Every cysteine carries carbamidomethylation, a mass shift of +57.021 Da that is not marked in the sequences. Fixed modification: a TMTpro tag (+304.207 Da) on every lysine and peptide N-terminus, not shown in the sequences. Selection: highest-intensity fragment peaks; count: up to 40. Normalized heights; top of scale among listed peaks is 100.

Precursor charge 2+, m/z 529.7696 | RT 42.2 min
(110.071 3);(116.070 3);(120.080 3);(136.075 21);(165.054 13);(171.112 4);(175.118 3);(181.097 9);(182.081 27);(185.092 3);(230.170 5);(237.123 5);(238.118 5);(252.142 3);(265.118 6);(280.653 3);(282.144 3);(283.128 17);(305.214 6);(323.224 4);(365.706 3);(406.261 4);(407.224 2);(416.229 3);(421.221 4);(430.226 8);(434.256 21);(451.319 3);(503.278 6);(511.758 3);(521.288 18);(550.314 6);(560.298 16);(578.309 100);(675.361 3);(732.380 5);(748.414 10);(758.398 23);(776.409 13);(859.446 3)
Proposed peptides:
#1 ESGPTTY	99%
PTMs: only the fixed ones; Calculated monoisotopic mass: 1057.5252 Da; Bonds covered: 6 of 6; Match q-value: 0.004; Measured neutral mass: 1057.525 Da; Cleavage: one end was not made by the enzyme
Assigned peaks: 578.31 [b3], 182.08 [y1], 758.40 [b5-H2O], 136.08 [imm Y], 434.26 [b1], 521.29 [b2], 283.13 [y2], 560.30 [b3-H2O], 776.41 [b5], 748.41 [a5], 305.21 [intact tag], 265.12 [y2-H2O], 503.28 [b2-H2O], 550.31 [a3], 406.26 [a1], 859.45 [b6-H2O], 675.36 [b4]

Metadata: Taxonomy: Homo sapiens. Proteolysis was carried out with trypsin. Note that the data were acquired on Orbitrap Exploris 480 with HCD fragmentation.